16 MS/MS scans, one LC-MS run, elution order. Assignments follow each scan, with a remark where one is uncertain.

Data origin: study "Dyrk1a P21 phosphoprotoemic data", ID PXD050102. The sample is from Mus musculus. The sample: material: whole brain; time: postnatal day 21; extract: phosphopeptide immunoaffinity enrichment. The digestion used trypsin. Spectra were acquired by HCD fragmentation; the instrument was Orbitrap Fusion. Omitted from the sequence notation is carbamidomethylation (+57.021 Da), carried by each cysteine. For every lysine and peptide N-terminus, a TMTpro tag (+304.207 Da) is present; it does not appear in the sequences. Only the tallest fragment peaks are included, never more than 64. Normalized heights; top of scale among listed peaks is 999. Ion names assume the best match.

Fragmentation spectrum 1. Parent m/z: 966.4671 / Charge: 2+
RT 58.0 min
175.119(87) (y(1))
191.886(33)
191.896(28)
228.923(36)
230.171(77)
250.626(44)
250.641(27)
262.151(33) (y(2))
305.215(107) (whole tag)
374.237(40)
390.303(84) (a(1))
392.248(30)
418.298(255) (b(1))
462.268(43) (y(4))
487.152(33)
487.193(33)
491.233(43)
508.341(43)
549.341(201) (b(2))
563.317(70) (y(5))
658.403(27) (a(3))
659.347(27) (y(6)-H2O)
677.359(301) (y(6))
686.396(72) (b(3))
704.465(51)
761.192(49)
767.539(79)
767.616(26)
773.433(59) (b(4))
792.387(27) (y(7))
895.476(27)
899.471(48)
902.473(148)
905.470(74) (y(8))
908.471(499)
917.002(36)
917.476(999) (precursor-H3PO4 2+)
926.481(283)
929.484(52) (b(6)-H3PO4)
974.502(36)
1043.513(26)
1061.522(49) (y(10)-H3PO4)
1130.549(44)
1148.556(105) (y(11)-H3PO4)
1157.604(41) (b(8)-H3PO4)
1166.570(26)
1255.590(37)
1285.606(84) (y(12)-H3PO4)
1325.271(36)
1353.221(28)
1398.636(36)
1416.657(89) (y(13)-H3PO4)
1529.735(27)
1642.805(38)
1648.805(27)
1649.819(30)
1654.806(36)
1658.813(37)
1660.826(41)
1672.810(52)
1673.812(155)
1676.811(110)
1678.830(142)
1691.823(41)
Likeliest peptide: LMHSSS[Phospho]LN[Deamidated]NTSISR (90%)

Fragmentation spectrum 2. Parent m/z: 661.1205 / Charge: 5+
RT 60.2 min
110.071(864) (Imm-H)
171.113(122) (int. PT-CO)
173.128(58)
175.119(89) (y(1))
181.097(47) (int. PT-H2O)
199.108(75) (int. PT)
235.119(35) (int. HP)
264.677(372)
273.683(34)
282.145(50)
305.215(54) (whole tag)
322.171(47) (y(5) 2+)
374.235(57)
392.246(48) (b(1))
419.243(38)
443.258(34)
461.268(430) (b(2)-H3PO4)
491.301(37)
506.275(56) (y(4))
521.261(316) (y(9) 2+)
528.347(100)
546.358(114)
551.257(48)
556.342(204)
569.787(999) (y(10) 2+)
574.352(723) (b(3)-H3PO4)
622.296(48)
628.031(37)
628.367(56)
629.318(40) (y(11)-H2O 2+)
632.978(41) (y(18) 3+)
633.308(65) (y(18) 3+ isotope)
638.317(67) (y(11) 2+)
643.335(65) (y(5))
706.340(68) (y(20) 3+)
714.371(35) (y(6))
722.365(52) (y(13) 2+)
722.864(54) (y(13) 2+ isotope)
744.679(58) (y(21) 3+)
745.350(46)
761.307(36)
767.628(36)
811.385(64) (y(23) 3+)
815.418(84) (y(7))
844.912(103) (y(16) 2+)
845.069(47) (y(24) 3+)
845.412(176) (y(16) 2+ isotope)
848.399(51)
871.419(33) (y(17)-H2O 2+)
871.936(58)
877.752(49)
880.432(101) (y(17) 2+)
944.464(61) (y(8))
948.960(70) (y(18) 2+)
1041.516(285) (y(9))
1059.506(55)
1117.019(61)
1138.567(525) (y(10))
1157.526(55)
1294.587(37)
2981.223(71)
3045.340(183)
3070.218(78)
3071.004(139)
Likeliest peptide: SS[Phospho]LPTTVN[Deamidated]GYHASGTPAHPPETAHMSLR (75%); SS[Phospho]LPTTVNGYHASGTPAHPPETAHMSLR picked at isotope +1 (10%)

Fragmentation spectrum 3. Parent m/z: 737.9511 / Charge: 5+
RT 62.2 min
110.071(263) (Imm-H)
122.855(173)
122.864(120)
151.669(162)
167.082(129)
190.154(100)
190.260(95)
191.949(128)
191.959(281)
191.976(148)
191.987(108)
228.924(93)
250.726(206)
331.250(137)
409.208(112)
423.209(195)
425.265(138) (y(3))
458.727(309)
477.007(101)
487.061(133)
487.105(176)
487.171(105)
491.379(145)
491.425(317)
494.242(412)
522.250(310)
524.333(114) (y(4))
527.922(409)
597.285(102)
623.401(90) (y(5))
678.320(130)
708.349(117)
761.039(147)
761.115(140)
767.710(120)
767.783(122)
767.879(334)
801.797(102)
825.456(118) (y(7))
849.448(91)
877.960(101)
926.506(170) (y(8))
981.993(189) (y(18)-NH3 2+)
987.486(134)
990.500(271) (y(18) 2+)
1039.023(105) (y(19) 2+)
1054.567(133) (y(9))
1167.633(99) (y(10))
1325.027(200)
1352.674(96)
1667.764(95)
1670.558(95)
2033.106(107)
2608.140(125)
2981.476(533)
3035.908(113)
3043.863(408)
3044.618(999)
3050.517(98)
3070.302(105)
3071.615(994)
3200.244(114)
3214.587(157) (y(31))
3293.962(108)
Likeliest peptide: S[Phospho]NSNHAAPSSNASPPEGFASHSLQTSDVVIHR (60%); SNS[Phospho]NHAAPSSNASPPEGFASHSLQTSDVVIHR (20%)

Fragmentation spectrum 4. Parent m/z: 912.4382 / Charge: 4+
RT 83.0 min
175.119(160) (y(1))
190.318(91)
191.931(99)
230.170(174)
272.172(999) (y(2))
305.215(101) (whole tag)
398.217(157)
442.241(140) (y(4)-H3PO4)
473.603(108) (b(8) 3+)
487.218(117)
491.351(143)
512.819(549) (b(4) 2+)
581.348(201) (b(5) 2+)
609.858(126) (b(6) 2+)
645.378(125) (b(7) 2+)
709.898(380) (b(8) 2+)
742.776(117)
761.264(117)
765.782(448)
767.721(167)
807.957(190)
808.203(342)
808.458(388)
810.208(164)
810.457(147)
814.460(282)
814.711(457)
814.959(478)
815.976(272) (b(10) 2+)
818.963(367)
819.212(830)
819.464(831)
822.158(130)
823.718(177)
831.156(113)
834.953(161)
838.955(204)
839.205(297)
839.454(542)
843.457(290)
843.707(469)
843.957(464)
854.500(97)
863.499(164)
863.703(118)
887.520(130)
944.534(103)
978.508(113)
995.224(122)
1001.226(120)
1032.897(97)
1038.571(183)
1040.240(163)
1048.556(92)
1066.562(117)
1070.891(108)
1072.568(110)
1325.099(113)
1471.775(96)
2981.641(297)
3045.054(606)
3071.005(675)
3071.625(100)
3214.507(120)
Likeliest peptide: AKTDHGAEIVY[Phospho]KS[Phospho]PVVS[Phospho]GDTS[Phospho]PR (70%); AKTDHGAEIVY[Phospho]KS[Phospho]PVVS[Phospho]GDT[Phospho]SPR (10%); AKTDHGAEIVYKS[Phospho]PVVS[Phospho]GDT[Phospho]S[Phospho]PR (5%)

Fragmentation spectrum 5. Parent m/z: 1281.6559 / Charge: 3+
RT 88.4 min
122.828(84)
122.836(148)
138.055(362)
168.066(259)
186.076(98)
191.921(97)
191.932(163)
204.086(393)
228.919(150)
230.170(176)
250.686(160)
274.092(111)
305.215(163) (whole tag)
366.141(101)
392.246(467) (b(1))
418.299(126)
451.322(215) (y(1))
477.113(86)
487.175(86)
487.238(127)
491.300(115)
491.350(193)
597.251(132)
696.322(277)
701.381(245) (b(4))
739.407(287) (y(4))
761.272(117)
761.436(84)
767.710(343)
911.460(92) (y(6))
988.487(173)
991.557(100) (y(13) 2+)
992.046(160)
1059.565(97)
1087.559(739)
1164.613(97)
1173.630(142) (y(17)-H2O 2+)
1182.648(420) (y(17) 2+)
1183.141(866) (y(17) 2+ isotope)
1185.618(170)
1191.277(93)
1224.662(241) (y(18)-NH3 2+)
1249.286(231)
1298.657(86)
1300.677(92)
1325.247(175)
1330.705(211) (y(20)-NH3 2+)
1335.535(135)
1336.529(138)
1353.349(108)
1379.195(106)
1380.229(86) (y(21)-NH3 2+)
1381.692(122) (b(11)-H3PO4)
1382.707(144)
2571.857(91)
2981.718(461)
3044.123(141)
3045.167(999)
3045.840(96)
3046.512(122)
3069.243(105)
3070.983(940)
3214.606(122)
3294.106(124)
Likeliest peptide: SPPDQS[Phospho]AVPN[Deamidated]TPPSTPVKLEEAGDGCAK (50%); SPPDQS[Phospho]AVPNTPPSTPVKLEEAGDGCAK picked at isotope +1 (20%); SPPDQ[Deamidated]S[Phospho]AVPNTPPSTPVKLEEAGDGCAK (10%)

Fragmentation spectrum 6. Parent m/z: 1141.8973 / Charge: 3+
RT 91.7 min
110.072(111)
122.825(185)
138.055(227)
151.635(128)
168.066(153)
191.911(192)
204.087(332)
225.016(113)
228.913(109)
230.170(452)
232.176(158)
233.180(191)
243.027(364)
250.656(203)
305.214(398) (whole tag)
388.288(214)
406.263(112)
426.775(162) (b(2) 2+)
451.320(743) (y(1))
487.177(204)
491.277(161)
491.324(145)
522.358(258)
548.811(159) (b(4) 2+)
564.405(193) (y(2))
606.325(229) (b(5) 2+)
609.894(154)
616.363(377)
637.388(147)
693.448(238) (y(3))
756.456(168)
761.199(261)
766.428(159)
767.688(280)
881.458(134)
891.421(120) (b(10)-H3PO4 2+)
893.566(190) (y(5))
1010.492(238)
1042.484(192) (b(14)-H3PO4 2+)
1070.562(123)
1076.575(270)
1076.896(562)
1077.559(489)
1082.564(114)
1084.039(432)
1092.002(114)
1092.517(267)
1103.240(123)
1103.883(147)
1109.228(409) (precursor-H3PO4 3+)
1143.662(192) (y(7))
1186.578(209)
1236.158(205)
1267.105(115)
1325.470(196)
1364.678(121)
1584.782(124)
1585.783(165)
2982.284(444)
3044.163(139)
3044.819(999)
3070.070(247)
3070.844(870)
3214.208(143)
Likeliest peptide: KDEDN[Deamidated]S[Phospho]DEQESSGAVSYTVELK (85%)

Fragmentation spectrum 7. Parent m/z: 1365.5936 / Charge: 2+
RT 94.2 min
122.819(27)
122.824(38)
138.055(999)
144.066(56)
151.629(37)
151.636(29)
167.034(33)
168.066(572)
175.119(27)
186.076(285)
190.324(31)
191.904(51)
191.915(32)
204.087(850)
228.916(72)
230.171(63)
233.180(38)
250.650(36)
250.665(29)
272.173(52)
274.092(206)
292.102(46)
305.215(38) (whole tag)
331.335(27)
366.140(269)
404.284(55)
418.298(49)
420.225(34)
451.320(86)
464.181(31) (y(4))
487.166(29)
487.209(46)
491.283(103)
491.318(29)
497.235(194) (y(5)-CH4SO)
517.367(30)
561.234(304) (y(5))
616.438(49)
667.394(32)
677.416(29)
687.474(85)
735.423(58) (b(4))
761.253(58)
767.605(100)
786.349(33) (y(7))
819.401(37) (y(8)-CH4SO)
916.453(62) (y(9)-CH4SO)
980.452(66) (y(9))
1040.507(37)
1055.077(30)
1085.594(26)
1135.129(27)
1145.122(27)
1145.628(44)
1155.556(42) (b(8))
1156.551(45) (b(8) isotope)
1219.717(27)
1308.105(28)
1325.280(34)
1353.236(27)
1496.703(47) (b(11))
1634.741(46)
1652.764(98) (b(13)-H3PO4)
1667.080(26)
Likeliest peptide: SLTEMSSDFGHSS[Phospho]PPPQPPSM[Oxidation]N (80%); SLTEMSSDFGHS[Phospho]SPPPQPPSM[Oxidation]N (10%)

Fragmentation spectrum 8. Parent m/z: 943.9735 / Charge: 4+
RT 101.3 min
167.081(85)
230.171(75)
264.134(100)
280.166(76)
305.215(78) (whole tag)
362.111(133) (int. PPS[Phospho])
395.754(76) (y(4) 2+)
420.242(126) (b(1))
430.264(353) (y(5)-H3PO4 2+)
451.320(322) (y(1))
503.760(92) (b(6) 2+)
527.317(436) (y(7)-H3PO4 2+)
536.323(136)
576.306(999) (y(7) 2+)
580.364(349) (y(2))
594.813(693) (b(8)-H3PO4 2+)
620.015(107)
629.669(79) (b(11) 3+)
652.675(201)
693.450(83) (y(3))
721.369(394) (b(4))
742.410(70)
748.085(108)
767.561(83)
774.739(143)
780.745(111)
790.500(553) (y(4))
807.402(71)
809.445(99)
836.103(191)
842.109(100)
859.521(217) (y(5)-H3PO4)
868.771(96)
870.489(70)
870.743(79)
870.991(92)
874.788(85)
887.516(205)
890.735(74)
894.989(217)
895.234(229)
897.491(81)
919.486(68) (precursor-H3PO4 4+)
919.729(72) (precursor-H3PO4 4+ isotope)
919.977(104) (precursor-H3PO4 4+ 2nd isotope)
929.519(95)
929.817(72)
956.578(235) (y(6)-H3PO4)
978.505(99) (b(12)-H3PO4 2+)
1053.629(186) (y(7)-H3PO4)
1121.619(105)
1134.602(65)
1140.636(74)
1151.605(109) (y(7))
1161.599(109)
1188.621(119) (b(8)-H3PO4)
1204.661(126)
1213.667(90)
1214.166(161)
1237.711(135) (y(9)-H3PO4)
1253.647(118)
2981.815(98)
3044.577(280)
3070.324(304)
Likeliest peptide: DVSDERLS[Phospho]PAKS[Phospho]PSLSPSPPS[Phospho]PIEK (85%); DVSDERLS[Phospho]PAKSPSLS[Phospho]PSPPS[Phospho]PIEK (10%)

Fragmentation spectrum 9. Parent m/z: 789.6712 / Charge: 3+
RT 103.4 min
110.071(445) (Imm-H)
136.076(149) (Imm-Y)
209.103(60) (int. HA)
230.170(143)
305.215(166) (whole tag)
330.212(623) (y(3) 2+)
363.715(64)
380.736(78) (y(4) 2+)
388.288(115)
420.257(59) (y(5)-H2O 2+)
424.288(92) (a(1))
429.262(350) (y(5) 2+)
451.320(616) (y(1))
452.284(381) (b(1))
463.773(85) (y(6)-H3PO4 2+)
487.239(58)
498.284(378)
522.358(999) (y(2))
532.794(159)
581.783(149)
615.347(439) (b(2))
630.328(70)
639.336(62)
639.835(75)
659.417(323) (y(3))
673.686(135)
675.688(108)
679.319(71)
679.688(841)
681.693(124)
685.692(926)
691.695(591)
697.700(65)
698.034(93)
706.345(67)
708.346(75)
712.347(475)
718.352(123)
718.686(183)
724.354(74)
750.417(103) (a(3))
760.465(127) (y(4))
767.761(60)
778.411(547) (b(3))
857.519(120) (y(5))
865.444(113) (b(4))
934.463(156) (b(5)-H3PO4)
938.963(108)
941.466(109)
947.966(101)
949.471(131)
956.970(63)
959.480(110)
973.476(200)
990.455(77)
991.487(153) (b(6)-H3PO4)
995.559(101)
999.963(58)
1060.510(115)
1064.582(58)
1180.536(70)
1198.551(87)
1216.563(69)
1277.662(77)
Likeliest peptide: FYYSS[Phospho]GSS[Phospho]S[Phospho]PTHAK (50%); FYYSSGS[Phospho]S[Phospho]S[Phospho]PTHAK (25%); FYYSS[Phospho]GS[Phospho]SS[Phospho]PTHAK (20%)

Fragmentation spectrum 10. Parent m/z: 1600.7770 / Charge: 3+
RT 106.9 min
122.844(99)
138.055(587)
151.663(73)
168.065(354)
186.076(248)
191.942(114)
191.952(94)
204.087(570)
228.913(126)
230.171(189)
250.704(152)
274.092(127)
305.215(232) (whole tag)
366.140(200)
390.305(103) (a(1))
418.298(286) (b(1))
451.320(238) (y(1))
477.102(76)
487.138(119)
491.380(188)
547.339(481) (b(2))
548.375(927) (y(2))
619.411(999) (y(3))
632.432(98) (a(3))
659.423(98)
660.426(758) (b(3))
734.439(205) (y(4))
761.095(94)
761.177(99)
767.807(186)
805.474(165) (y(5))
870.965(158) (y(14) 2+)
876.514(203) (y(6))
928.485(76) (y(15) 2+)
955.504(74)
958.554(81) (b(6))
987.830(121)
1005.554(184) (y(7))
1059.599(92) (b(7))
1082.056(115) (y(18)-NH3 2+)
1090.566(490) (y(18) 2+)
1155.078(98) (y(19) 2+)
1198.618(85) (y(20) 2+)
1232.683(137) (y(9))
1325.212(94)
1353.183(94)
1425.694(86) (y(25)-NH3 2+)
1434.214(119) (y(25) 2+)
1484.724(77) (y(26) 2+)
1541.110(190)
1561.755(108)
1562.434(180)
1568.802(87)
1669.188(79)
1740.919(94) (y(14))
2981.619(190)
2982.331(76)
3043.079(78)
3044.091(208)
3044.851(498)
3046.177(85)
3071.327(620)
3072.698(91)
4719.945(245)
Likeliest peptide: IELPNSTS[Phospho]TEVEM[Oxidation]TPSSEASEPVQN[Deamidated]GNLSHNIEAADAPK picked at isotope +1 (90%)

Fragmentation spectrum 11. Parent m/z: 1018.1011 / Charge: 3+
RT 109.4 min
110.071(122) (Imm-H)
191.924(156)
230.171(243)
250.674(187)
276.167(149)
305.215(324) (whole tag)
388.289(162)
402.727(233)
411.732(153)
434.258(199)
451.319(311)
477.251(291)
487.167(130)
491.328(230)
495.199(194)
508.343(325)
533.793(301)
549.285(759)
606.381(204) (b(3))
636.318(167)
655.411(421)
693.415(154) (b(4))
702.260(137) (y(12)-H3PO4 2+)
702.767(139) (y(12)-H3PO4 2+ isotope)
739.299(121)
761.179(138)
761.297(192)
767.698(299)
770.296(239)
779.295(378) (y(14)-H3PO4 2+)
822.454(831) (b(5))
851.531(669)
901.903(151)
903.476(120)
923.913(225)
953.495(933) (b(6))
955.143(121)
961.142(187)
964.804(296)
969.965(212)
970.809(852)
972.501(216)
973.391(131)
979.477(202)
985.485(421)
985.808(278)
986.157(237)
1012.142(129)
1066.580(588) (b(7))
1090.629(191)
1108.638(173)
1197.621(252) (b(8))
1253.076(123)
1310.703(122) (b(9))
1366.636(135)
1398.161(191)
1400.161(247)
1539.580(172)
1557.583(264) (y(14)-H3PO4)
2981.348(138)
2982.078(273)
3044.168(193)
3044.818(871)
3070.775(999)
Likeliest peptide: SLTSEMLMLSPGSEEDEAH[Oxidation]EGCS[Phospho]R (35%); SLTSEMLMLSP[Oxidation]GSEEDEAHEGCS[Phospho]R (35%)

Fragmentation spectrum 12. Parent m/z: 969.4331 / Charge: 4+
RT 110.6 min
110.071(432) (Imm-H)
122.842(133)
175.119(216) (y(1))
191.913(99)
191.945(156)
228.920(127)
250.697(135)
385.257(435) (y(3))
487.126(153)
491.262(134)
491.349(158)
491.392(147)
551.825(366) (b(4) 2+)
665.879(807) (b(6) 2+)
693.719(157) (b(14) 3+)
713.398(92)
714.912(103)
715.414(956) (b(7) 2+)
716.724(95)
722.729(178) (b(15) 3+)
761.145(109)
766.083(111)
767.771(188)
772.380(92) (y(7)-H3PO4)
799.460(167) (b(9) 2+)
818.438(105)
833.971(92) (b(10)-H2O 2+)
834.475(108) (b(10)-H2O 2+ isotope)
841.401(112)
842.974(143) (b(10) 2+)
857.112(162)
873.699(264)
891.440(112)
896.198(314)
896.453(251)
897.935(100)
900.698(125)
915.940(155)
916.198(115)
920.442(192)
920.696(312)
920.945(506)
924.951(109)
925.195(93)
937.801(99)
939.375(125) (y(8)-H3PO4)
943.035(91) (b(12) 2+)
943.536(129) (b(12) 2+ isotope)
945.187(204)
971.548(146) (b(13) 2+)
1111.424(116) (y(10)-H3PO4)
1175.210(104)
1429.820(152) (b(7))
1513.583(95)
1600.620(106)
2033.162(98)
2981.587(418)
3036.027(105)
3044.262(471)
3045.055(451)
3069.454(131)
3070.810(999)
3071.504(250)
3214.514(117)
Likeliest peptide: KYSDVEVPASVTGHSFAS[Phospho]DGDS[Phospho]GTCS[Phospho]PLR (50%); KYSDVEVPASVTGHS[Phospho]FASDGDS[Phospho]GTCS[Phospho]PLR (35%)

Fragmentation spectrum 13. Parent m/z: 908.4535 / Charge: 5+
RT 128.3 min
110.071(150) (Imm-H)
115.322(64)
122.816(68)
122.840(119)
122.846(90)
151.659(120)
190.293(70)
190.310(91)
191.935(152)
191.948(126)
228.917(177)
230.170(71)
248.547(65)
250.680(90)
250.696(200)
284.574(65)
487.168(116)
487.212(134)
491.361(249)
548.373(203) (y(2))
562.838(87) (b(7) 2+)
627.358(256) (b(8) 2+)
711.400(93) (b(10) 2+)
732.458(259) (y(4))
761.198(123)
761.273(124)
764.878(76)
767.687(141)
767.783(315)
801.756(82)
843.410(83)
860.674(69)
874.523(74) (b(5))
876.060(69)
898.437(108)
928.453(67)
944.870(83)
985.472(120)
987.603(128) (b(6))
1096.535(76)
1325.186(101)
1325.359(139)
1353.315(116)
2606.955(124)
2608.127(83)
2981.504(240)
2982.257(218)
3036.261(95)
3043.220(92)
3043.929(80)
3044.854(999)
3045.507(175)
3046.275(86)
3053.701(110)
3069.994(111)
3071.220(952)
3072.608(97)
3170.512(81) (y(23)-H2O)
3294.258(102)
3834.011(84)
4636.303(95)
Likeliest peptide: DDILIIHEPAPLPGPVKDHT[Phospho]T[Phospho]PS[Phospho]ENGDVPSPK (45%)

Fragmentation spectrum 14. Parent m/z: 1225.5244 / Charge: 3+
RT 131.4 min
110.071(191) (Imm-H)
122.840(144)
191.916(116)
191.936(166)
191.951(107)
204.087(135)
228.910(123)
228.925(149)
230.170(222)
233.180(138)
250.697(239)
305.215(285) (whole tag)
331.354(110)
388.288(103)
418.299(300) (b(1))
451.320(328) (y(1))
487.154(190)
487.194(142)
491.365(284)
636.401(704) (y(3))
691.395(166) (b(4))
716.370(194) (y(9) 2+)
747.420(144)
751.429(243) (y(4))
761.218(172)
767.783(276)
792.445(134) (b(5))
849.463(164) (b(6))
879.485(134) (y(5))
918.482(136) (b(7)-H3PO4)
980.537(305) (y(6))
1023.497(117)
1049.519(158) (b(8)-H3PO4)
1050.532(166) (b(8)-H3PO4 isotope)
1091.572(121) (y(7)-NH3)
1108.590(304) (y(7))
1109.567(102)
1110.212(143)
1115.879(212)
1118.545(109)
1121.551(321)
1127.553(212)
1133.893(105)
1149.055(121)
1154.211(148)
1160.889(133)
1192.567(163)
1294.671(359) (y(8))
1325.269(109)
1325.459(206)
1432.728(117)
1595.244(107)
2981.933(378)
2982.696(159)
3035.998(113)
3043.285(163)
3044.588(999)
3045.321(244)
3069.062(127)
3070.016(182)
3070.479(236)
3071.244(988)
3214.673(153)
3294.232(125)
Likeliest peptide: LGSETGS[Phospho]MSS[Phospho]IS[Phospho]SAEQFHWQTQDGQK (15%); LGSETGS[Phospho]MSS[Phospho]ISS[Phospho]AEQFHWQTQDGQK (15%); LGSETGS[Phospho]MSSIS[Phospho]S[Phospho]AEQFHWQTQDGQK (15%); LGSETGS[Phospho]MS[Phospho]S[Phospho]ISSAEQFHWQTQDGQK (10%)

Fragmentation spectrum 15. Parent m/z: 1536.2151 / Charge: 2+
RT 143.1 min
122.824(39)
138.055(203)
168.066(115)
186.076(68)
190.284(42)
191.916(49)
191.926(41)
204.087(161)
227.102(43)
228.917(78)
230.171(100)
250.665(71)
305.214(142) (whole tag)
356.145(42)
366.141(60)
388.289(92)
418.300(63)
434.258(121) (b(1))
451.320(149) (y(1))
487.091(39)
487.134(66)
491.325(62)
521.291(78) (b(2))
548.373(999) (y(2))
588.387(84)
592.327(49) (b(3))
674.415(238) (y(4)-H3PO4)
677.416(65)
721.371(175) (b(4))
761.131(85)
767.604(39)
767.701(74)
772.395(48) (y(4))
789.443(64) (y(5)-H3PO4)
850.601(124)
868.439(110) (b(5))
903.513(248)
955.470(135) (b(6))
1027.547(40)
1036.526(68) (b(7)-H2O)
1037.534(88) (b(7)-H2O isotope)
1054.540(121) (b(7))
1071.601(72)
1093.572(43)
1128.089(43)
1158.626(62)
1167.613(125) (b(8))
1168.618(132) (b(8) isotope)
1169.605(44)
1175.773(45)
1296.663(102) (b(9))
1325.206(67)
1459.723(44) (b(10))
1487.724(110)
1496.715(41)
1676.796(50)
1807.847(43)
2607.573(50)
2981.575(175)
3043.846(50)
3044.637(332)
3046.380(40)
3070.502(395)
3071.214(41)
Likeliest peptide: ESAEFSVLEYSEMGSSFN[Deamidated]GS[Phospho]PK (70%); ESAEFSVLEYSEMGSSFNGS[Phospho]PK picked at isotope +1 (20%)

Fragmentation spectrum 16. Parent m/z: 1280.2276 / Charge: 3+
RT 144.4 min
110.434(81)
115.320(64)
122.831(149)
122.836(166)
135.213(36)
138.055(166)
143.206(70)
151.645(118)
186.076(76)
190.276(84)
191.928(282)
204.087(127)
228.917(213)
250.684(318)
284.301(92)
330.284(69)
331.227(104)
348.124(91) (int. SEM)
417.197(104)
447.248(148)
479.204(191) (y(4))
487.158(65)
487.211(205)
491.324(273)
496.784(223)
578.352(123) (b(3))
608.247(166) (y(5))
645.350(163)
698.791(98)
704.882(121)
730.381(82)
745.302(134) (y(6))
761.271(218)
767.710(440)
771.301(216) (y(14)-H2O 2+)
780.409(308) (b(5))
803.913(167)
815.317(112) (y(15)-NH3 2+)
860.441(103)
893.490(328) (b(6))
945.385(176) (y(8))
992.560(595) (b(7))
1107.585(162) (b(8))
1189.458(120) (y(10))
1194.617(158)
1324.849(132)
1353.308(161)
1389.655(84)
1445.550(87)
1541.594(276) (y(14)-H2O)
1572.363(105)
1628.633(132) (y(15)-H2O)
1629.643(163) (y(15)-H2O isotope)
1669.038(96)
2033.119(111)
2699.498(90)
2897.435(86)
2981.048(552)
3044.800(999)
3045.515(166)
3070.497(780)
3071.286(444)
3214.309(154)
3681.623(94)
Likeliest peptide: SSVSDLVN[Deamidated]S[Phospho]LTSEMLMLSPGSEEDEAHEGCSR (70%); SSVSDLVNSLTSEMLMLSPGS[Phospho]EEDEAHEGCSR picked at isotope +1 (20%)